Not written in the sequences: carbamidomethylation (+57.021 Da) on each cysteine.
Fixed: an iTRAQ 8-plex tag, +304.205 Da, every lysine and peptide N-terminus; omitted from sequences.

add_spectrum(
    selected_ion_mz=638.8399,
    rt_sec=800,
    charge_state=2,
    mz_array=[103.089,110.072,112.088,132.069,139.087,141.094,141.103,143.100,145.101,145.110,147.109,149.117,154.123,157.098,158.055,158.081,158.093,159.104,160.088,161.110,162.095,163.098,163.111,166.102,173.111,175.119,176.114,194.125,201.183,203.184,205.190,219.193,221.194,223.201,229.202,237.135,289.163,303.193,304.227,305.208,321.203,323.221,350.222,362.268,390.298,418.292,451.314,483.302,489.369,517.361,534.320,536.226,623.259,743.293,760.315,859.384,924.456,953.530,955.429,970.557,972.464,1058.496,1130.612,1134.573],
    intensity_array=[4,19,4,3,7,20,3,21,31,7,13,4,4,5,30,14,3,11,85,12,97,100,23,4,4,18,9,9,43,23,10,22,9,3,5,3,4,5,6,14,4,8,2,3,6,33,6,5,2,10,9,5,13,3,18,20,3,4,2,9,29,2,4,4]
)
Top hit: LVHSGSGCR 99%
Chemical formula: C45[13C]7H89N18[15N]O16S
Calculated mass: 1275.6661 Da
Cleavages seen: 5 of 8
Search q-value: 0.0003
Source protein: Beta-2-syntrophin (SNTB2, Q13425)
Protein positions: 384-392
Organism: Homo sapiens
Neutral mass: 1275.665 Da
Stretches of unproven order: G5-C8
Annotation:
110.072: Imm-H
112.088: Imm-R-NH3
158.093: y1-NH3
175.119: y1
390.298: a1
418.292: b1
489.369: a2
517.361: b2
536.226: y5
623.259: y6
743.293: y7-NH3
760.315: y7
859.384: y8

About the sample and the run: Sample species: Homo sapiens. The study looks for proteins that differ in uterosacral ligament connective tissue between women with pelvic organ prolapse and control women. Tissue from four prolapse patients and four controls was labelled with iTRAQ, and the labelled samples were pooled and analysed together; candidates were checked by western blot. Conditions of this sample: material: uterosacral ligament connective tissue. Peptides were produced with trypsin as the protease. Instrument | Q Exactive.